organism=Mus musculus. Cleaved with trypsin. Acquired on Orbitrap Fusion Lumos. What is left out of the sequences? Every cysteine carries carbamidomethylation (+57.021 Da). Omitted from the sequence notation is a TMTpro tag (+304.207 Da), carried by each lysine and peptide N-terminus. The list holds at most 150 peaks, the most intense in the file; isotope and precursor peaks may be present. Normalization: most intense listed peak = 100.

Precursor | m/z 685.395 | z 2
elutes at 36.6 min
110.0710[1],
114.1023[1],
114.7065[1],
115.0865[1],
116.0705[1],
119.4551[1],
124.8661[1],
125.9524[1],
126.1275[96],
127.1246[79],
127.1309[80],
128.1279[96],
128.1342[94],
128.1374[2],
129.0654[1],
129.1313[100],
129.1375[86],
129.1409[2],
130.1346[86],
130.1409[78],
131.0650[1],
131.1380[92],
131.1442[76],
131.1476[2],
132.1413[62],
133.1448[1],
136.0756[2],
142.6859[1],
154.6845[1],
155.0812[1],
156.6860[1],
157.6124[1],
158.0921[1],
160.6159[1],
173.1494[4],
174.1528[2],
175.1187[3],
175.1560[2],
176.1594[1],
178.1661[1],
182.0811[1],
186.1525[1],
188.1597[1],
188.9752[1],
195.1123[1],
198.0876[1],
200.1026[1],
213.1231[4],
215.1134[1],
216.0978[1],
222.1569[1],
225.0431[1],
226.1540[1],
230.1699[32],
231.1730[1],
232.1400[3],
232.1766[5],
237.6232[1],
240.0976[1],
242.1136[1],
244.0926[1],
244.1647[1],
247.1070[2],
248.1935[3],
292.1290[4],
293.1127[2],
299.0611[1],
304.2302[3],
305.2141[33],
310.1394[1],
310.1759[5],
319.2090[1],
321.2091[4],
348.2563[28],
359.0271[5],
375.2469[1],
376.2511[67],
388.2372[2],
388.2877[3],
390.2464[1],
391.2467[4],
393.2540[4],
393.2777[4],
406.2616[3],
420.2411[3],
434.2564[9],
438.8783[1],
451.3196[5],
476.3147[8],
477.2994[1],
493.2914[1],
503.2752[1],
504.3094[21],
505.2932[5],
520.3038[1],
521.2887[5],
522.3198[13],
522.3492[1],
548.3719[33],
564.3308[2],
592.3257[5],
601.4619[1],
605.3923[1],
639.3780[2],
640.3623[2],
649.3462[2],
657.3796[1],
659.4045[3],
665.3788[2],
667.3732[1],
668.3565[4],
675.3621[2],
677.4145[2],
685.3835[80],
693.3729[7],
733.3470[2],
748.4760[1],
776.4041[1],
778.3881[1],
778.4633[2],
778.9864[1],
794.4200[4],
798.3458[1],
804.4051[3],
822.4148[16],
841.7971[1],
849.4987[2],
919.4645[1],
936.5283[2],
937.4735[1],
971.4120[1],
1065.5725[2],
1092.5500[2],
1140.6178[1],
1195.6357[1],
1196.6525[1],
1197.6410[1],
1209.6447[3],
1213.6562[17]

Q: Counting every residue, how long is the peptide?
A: A total of 7 residues.

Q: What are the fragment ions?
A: 126.1275 reporter | 127.1246 reporter | 127.1309 reporter | 128.1279 reporter | 128.1342 reporter | 128.1374 reporter | 129.1313 reporter | 129.1375 reporter | 129.1409 reporter | 130.1346 reporter | 130.1409 reporter | 131.1380 reporter | 131.1442 reporter | 131.1476 reporter | 132.1413 reporter | 133.1448 reporter | 305.2141 whole tag | 406.2616 a1 | 434.2564 b1 | 451.3196 y1 | 493.2914 a2 | 503.2752 b2-H2O | 521.2887 b2 | 548.3719 y2 | 564.3308 a3 | 592.3257 b3 | 659.4045 y3-H2O | 665.3788 a4 | 675.3621 b4-H2O | 677.4145 y3 | 693.3729 b4 | 778.4633 y4 | 794.4200 a5 | 804.4051 b5-H2O | 822.4148 b5 | 849.4987 y5 | 919.4645 b6 | 936.5283 y6

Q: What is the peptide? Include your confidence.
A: ESATEPK
Confidence: 99%

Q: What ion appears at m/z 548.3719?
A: The signal at m/z 548.3719 corresponds to y2, namely the last 2 residues (PK), charge 1+.

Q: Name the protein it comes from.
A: Replication factor C subunit 1 (Rfc1, P35601), residues 339 to 345.

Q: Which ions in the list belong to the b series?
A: b1, b2, b3, b4, b5 and b6.

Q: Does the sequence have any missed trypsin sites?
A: No missed cleavages.